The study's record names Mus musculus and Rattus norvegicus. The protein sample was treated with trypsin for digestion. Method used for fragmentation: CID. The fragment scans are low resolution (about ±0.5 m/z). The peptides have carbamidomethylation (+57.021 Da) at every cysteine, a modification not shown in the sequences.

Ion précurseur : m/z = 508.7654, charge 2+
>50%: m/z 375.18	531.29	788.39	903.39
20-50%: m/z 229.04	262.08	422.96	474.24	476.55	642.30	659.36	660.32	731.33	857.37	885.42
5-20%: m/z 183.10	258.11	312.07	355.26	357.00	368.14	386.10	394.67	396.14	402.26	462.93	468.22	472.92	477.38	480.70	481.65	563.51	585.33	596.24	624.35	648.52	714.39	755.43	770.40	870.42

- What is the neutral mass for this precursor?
  1015.516 Da [(m/z − 1.00728) × 2].

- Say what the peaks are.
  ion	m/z
y2 +DK	262.08
y3 +L	375.18
y4 +V	474.24
y5 +G	531.29
y6 +Q	659.36
y7 +E	788.39
y7++	394.67
y8 +S(+27.99)	903.39
b2 +LS(+27.99)	229.04
b6	642.30
b7 +L	755.43
b8 +D	870.42
y7-H2O	770.40
y8-H2O	885.42
b4-H2O	468.22
b6-H2O	624.35
y6 M+1	660.32

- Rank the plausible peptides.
  LS(+27.99)EQGVLDK (0.90)

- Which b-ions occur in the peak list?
  b2, b6, b7 and b8.

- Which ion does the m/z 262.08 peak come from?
  What appears at m/z 262.08 is y2, namely the last 2 residues (DK), charge 1+.

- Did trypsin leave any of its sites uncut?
  There are none.